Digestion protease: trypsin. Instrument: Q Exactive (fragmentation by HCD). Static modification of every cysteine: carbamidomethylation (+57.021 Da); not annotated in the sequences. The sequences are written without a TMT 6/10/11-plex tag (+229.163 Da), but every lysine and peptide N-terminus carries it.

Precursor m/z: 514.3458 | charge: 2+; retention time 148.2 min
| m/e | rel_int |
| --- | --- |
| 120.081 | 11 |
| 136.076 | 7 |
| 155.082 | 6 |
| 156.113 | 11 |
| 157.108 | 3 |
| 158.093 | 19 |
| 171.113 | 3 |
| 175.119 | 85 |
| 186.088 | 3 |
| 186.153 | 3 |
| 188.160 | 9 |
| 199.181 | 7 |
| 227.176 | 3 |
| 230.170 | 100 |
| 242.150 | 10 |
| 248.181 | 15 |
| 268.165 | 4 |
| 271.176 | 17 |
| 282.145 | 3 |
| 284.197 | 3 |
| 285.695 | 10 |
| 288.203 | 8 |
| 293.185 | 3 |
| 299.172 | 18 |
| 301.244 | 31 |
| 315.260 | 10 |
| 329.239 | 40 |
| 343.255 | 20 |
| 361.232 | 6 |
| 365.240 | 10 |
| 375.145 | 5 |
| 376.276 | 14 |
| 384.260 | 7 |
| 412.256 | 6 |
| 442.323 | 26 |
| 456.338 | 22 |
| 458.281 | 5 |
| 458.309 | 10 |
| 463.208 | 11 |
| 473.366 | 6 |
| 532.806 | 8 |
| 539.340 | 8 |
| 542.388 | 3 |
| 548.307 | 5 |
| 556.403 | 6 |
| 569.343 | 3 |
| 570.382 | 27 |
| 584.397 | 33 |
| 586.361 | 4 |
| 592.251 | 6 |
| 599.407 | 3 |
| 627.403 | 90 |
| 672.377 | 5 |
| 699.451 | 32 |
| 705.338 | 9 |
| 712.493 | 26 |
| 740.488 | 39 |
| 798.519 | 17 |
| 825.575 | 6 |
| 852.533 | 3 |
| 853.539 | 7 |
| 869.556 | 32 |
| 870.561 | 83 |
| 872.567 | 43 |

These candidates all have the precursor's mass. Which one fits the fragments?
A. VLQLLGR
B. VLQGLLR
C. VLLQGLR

B - VLQGLLR. Matching the b and y ions to the spectrum gives 7 for A, 9 for B and 7 for C.

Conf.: high, 90%
Fragment annotation: {"230.17": "tag ion", "627.40": "b4", "175.12": "y1", "329.24": "b1", "740.49": "b5", "699.45": "y6", "301.24": "a1", "570.38": "b3", "442.32": "b2", "712.49": "a5", "158.09": "y1-NH3", "299.17": "internal LQG", "271.18": "y2-NH3", "242.15": "internal LQ", "458.31": "y4", "288.20": "y2", "384.26": "y3-NH3", "199.18": "internal LL-CO", "412.26": "internal LQGL", "171.11": "internal GL", "157.11": "y1-H2O", "227.18": "internal LL", "284.20": "internal GLL", "599.41": "a4", "186.09": "internal QG", "569.34": "y5-NH3", "542.39": "a3"}